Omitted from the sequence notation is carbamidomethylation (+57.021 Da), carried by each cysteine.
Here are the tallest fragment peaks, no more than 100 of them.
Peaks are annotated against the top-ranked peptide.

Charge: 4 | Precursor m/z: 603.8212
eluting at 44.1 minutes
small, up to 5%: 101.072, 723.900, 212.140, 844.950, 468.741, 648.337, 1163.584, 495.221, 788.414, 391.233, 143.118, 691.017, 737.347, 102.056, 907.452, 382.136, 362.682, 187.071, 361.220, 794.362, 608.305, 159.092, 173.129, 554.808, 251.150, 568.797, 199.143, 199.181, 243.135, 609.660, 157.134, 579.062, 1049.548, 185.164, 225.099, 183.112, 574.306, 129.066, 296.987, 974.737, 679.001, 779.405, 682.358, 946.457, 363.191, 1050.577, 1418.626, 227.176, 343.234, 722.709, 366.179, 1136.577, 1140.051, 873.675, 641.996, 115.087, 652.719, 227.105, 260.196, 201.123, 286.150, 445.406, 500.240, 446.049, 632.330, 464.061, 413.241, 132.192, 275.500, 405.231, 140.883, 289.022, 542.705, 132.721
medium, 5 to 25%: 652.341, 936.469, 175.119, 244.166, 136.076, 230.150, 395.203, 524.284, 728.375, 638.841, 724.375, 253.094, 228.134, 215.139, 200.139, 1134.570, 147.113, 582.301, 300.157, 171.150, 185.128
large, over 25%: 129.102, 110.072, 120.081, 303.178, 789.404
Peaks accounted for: 175.119 = y1 +R; 361.220 = y3 +SV; 524.284 = y4 +Y; 652.341 = y5 +Q; 789.404 = y6 +H; 395.203 = y6^2+; 936.469 = y7 +F; 468.741 = y7^2+; 1049.548 = y8 +I; 1163.584 = y9 +N; 582.301 = y9^2+; 638.841 = y10^2+ +I; 723.900 = y12^2+ +GI; 788.414 = y13^2+ +E; 844.950 = y14^2+ +L; 728.375 = y18^3+; 230.150 = b2 +TK; 343.234 = b3 +L; 724.375 = b6 +EDH; 362.682 = b6^2+; 1136.577 = b10; 568.797 = b10^2+; 682.358 = b12^2+ +IN; 779.405 = y13-18^2+; 212.140 = b2-18; 187.071 = EG internal; 199.181 = II-28 internal; 200.139 = IN-28 internal; 215.139 = LE-28 internal; 225.099 = DH-28 internal; 227.176 = II internal; 228.134 = IN internal; 243.135 = LE internal; 251.150 = HL internal; 253.094 = DH internal; 300.157 = LEG internal; 366.179 = DHL internal; 382.136 = EDH internal; 413.241 = LEGI internal; 495.221 = LEDH internal; 101.072 = imm Q; 102.056 = imm E; 110.072 = imm H; 120.081 = imm F; 136.076 = imm Y
Candidate: TKLEDHLEGIINIFHQYSVR (confidence 99%)
Precursor mass error: -1.7 ppm | Share of listed intensity explained: 54% | Bonds covered: 14 of 19 | Observed mass: 2411.256 Da | Residues the ladder does not order: T1-K2, E4-H6, G9-I10, S18-V19

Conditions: The protein sample was treated with trypsin for digestion. The experiment used Q Exactive HF as its mass spectrometer.